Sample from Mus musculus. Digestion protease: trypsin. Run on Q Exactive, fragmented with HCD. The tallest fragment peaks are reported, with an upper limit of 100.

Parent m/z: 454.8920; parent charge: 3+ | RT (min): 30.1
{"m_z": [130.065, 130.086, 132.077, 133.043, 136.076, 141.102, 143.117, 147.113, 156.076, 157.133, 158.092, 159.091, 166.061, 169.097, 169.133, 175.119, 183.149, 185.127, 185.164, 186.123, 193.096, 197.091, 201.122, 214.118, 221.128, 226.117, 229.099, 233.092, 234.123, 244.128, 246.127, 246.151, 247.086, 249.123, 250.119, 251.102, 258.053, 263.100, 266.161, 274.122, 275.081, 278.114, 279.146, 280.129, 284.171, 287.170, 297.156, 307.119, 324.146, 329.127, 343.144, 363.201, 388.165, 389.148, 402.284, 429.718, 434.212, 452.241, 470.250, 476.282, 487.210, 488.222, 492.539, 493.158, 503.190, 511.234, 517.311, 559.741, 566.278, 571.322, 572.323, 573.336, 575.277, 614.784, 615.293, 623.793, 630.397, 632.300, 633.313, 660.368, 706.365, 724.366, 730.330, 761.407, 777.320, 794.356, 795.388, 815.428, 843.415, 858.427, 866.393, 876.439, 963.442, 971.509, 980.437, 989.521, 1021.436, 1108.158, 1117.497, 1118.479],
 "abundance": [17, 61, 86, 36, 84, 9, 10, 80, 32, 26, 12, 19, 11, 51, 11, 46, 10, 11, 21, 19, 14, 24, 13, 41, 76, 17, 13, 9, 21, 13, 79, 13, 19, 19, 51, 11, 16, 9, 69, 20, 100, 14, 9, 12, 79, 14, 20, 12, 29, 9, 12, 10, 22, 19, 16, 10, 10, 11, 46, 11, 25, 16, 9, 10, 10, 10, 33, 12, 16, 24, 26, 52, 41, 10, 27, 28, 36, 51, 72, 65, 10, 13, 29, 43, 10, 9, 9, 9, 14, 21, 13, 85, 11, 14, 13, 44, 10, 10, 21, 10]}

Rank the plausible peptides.
VNC[Carbamidomethyl]LDKYWHK
Confidence: secure
Could also be: none

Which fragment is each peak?
147.113 y1
284.171 y2
470.250 y3
633.313 y4
761.407 y5
876.439 y6
989.521 y7
575.277 y8 2+
632.300 y9 2+
214.118 b2
130.086 y1-NH3
266.161 y2-H2O
452.241 y3-H2O
858.427 y6-H2O
429.718 y6-H2O 2+
971.509 y7-H2O
566.278 y8-H2O 2+
623.793 y9-NH3 2+
197.091 b2-NH3
186.123 a2
388.165 internal NC[Carbamidomethyl]L
389.148 internal C[Carbamidomethyl]LD
487.210 internal YWH
503.190 internal NC[Carbamidomethyl]LD
133.043 imm C(cam)
136.076 imm Y
159.091 imm W

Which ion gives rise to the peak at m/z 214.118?
At m/z 214.118: b2, corresponding to the first 2 residues (VN), charge 1+.

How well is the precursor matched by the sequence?
A theoretical m/z of 454.8923 puts the error at -0.6 ppm.

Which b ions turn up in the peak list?
b2.

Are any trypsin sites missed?
1, on the C-terminal side of K6.